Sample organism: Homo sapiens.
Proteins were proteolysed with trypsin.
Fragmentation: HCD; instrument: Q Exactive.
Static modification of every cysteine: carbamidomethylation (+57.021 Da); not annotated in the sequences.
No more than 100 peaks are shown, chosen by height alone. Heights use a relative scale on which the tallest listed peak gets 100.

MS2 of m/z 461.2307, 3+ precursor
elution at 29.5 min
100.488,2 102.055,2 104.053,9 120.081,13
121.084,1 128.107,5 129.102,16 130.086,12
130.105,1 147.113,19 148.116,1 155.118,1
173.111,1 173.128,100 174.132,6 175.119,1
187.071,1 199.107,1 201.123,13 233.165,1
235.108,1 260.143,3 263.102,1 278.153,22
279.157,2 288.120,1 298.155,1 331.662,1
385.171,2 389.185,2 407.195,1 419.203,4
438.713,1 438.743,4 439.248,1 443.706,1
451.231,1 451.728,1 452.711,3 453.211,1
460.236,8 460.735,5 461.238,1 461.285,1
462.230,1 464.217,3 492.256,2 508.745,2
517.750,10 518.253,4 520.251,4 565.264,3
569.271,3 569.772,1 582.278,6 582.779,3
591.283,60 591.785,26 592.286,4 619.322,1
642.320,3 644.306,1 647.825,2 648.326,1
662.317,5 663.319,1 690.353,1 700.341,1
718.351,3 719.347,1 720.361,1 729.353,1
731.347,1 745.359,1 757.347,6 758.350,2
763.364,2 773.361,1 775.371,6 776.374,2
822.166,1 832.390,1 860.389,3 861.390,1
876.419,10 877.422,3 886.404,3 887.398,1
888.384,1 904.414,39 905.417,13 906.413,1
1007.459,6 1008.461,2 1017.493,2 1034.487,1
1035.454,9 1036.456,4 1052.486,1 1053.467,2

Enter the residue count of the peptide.
A total of 12 residues.

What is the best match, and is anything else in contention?
SLFDRTPTGEMK
How sure: 99%

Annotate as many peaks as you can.
102.055: immonium E
104.053: immonium M
120.081: immonium F
121.084: immonium F isotope
129.102: y1-H2O
130.086: y1-NH3
130.105: y1-H2O isotope
147.113: y1
148.116: y1 isotope
173.128: a2
174.132: a2 isotope
187.071: int GE
199.107: int TP
201.123: b2
235.108: int FD-CO
260.143: y2-H2O
263.102: int FD
278.153: y2
279.157: y2 isotope
288.120: int TGE
331.662: y6++
385.171: int PTGE
389.185: y3-H2O
407.195: y3
419.203: int FDR
464.217: y4
508.745: y9-H2O++
517.750: y9++
518.253: y9++ isotope
520.251: int FDRT
565.264: y5
582.278: y10-H2O++
582.779: y10-H2O++ isotope
591.283: y10++
591.785: y10++ isotope
592.286: y10++ 2nd isotope
619.322: b5
644.306: y6-H2O
647.825: y11++
648.326: y11++ isotope
662.317: y6
663.319: y6 isotope
720.361: b6
745.359: y7-H2O
763.364: y7
1034.487: y9

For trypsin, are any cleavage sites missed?
The missed-cleavage count is 1, with no cut after R5.

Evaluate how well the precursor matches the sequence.
The theoretical m/z is 461.2309, which gives an error of -0.3 ppm.

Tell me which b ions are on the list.
b2, b5 and b6.

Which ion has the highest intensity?
m/z 173.128 is assigned as a2, that is, the first 2 residues (SL), charge 1+, minus CO.